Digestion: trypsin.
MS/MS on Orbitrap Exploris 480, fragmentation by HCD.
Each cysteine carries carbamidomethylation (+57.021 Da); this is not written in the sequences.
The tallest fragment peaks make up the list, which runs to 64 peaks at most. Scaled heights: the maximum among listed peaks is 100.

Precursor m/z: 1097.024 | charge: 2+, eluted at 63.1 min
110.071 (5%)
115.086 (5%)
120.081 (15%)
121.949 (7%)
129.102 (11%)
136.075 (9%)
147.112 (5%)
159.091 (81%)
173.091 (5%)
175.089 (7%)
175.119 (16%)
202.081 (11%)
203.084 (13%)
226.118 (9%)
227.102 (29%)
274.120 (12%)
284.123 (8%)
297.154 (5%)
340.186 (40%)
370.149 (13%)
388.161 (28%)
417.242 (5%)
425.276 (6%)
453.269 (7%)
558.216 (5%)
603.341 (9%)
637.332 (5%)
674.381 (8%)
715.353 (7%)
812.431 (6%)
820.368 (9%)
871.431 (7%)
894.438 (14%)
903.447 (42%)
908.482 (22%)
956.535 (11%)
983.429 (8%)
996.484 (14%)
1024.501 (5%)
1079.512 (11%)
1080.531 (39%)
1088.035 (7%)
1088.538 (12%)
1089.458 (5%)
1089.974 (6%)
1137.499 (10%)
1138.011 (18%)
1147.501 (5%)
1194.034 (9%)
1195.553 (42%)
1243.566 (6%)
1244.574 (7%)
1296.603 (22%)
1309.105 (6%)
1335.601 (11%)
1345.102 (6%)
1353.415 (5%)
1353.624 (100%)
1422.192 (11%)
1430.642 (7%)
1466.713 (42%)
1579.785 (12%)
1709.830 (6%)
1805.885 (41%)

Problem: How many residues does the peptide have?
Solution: Peptide length = 20 residues.

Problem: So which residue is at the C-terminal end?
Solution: R (arginine).

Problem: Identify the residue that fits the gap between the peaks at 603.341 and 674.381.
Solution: They sit 71.040 apart, and that matches alanine (A) (residue mass 71.037).

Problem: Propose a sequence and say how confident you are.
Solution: NSWPELLGTN[Deamidated]GDYAASVIER
Confidence in the match: 0.99

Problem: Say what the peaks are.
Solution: y1 175.12, y3 417.24, y5 603.34, y6 674.38, y8 908.48, y10 1080.53, y11 1195.55, y12 1296.60, y13 1353.62, y14 1466.71, y15 1579.79, y17 1805.89, y17²⁺ 903.45, y18²⁺ 996.48, b2 202.08, b3 388.16, y13-H2O 1335.60, y17-H2O²⁺ 894.44, b3-H2O 370.15, internal PE 227.10, internal SW 274.12, internal PEL 340.19, internal PELL 453.27, imm Y 136.08, imm W 159.09

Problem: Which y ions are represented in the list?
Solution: y1, y3, y5, y6, y8, y10, y11, y12, y13, y14, y15, y17 and y18.

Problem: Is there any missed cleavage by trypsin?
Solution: Missed sites: 0.

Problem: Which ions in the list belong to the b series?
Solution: b2 and b3.

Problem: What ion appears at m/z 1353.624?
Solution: Peak m/z 1353.624 -> y13: the last 13 residues (GTNGDYAASVIER), charge 1+.